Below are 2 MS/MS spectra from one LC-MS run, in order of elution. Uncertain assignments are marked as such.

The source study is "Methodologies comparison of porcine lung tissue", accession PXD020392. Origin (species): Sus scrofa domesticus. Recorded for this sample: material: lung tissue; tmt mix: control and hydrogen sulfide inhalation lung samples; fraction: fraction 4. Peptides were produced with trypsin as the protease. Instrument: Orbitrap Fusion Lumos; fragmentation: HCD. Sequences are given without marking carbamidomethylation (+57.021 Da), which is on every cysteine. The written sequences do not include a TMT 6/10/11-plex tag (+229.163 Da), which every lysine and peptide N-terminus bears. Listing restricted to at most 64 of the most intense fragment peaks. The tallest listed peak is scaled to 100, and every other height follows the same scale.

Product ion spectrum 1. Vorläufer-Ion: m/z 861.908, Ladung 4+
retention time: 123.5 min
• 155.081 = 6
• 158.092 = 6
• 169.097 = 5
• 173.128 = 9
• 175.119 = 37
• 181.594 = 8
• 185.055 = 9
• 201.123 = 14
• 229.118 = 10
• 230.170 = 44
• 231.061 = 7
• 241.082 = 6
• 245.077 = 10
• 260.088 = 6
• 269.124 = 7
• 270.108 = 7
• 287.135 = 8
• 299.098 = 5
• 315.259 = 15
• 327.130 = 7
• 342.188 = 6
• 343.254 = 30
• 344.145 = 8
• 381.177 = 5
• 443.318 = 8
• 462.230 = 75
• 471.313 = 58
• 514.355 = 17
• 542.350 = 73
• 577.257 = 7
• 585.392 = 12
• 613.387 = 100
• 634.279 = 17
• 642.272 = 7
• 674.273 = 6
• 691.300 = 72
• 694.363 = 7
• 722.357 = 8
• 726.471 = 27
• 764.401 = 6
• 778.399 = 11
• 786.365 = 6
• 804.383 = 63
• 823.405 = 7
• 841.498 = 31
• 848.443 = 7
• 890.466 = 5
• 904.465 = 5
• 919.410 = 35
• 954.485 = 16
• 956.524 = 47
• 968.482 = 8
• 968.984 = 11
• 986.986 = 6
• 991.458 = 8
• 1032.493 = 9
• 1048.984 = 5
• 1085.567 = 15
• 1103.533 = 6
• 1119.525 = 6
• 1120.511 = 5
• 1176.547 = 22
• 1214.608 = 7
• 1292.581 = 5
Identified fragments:
* 175.119 = y1+ +R
* 462.230 = y4+ +SAE
* 577.257 = y5+ +D
* 634.279 = y6+ +G
* 691.300 = y7+ +G
* 804.383 = y8+ +L
* 919.410 = y9+ +D
* 1032.493 = y10+ +L
* 1119.525 = y11+ +S
* 1176.547 = y12+ +G
* 343.254 = b1+ +L
* 471.313 = b2+ +Q
* 542.350 = b3+ +A
* 613.387 = b4+ +A
* 726.471 = b5+ +L
* 841.498 = b6+ +D
* 956.524 = b7+ +D
* 1085.567 = b8+ +E
* 1214.608 = b9+ +E
* 778.399 = b13++
* 158.092 = y1-NH3+
* 287.135 = y2-NH3+
* 674.273 = y7-NH3+
* 315.259 = a1+
* 443.318 = a2+
* 514.355 = a3+
* 585.392 = a4+
* 155.081 = internal PG
* 169.097 = internal PA
* 173.128 = internal SL-CO
* 201.123 = internal SL
* 229.118 = internal LD
* 231.061 = internal DD
* 245.077 = internal DE
* 260.088 = internal N[Deamidated]GS
* 270.108 = internal PGN[Deamidated]
* 327.130 = internal PGN[Deamidated]G
* 342.188 = internal AGGR
* 344.145 = internal LDD
* 230.170 = tag ion
Assignment: LQAALDDEEAGGRPAM[Oxidation]EPGN[Deamidated]GSLDLGGDSAER
Estimated confidence: medium
Runners-up: LQAALDDEEAGGRPAMEP[Oxidation]GNGSLDLGGDSAER as its M+1 isotope (very low); LQAALDDEEAGGRPAM[Oxidation]EPGNGSLDLGGDSAER as its M+1 isotope (very low)
Neutral mass: 3443.603 Da

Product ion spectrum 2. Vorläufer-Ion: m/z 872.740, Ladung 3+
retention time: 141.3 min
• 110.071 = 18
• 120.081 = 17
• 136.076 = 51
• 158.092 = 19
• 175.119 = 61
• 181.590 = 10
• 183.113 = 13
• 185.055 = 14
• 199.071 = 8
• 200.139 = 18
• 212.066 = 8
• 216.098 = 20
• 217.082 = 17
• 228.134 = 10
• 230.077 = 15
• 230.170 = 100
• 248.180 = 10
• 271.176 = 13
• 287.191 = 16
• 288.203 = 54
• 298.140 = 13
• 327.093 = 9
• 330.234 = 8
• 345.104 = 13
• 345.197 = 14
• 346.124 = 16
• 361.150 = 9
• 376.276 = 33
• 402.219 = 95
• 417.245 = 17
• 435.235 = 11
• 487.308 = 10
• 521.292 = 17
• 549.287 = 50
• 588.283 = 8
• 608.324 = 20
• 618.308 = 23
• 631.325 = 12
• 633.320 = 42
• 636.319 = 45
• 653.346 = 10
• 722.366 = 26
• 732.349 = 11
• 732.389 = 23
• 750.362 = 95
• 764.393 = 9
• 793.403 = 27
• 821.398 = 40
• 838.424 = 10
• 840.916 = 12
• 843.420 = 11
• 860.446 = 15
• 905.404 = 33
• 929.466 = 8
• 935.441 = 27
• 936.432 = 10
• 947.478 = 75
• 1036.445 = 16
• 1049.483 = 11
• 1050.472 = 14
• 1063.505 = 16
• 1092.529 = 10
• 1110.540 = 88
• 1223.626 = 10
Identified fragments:
* 175.119 = y1+ +R
* 288.203 = y2+ +L
* 417.245 = y3+ +E
* 633.320 = y5+ +SE
* 732.389 = y6+ +V
* 860.446 = y7+ +Q
* 947.478 = y8+ +S
* 1110.540 = y9+ +Y
* 1223.626 = y10+ +I
* 287.191 = b1+ +G
* 402.219 = b2+ +D
* 549.287 = b3+ +F
* 636.319 = b4+ +S
* 750.362 = b5+ +N
* 821.398 = b6+ +A
* 935.441 = b7+ +N
* 1050.472 = b8+ +N[Deamidated]
* 158.092 = y1-NH3+
* 271.176 = y2-NH3+
* 843.420 = y7-NH3+
* 929.466 = y8-H2O+
* 1092.529 = y9-H2O+
* 618.308 = b4-H2O+
* 732.349 = b5-H2O+
* 521.292 = a3+
* 608.324 = a4+
* 722.366 = a5+
* 793.403 = a6+
* 199.071 = internal SE-H2O
* 200.139 = internal NI-CO
* 216.098 = internal SQ
* 217.082 = internal SE
* 228.134 = internal NI
* 230.077 = internal NN[Deamidated]
* 345.104 = internal N[Deamidated]ND
* 346.124 = internal SEE
* 120.081 = immonium F
* 136.076 = immonium Y
* 230.170 = tag ion
Assignment: GDFSNANN[Deamidated]NDNIYSQVSEELR
Estimated confidence: low
Runners-up: GDFSNANNN[Deamidated]DNIYSQVSEELR (very low); GDFSNANNNDN[Deamidated]IYSQVSEELR (very low)
Neutral mass: 2615.198 Da